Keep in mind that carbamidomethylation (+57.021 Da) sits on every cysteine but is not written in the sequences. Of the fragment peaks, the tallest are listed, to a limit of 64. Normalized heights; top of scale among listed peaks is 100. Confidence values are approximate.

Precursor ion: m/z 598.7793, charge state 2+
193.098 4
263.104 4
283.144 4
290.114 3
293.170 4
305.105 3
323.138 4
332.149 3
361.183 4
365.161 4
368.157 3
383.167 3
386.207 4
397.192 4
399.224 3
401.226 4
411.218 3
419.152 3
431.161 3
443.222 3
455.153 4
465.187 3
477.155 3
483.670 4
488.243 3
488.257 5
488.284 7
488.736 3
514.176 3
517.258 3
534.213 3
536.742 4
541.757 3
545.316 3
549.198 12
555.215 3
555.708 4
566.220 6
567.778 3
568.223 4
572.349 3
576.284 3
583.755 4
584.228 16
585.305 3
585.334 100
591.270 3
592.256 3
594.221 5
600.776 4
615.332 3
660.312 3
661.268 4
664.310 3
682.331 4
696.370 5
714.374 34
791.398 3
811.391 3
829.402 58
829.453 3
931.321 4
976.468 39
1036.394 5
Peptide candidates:
1) GYFDEPALER (confidence 0.99)
PTMs: none | Elemental formula: C54H77N13O18 | Theoretical neutral mass: 1195.5510 Da | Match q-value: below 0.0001 | Protein match: D,D-heptose 1,7-bisphosphate phosphatase (CCNA_03731, A0A0H3CCB7) | Taxon: Caulobacter vibrioides | Precursor neutral mass: 1195.544 Da
Assignments: a2 at 193.098 | y5++ at 293.170 | b3 at 368.157 | y4 at 488.284 | y8++ at 488.736 | y5 at 585.334 | b5-H2O at 594.221 | y6-H2O at 696.370 | y6 at 714.374 | y7-H2O at 811.391 | y7 at 829.402 | y8 at 976.468

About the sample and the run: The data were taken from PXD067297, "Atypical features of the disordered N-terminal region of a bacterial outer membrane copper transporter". Sample organism: Caulobacter vibrioides NA1000. Sample details: strain: NA1000; medium: PYE. Digestion was done with trypsin. The instrument in this experiment was timsTOF Pro.